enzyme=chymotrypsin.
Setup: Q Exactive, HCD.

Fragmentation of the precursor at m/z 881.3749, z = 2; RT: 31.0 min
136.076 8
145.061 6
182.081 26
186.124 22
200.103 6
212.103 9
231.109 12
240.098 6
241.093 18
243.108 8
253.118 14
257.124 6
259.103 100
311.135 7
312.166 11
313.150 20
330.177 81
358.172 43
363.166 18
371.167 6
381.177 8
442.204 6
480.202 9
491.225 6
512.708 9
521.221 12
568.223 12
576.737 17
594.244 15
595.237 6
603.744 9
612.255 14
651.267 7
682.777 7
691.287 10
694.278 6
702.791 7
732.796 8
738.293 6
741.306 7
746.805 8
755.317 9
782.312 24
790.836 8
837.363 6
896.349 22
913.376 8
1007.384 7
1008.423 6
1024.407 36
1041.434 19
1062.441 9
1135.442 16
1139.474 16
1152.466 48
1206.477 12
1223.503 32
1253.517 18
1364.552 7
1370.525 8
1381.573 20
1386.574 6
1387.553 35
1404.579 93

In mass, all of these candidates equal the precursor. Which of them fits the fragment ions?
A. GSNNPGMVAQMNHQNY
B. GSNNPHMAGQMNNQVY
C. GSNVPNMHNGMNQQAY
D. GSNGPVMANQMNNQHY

GSNVPNMHNGMNQQAY (C).

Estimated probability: 99%
Matched peaks:
- 259.103: b3+
- 1404.579: y12+
- 330.177: a4+
- 358.172: b4+
- 1387.553: y12-NH3+
- 182.081: y1+
- 1381.573: b13+
- 363.166: y3-H2O+
- 1253.517: b12+
- 241.093: b3-H2O+
- 1139.474: b11+
- 594.244: internal PNMHN
- 253.118: y2+
- 231.109: a3+
- 691.287: b13++
- 480.202: internal PNMH
- 212.103: internal PN
- 1062.441: y9+
- 755.317: b14++
- 243.108: internal NQ
- 136.076: immonium Y
- 381.177: y3+
- 746.805: b14-NH3++
- 790.836: b15++
- 702.791: y12++
- 651.267: internal PNMHNG
- 682.777: b13-NH3++
- 1364.552: b13-NH3+
- 200.103: internal QA
- 371.167: internal NQQ
- 1008.423: b10+
- 257.124: internal QQ
- 145.061: b2+
- 491.225: y4-H2O+
- 442.204: internal NQQA
- 694.278: y12-NH3++
- 837.363: b8+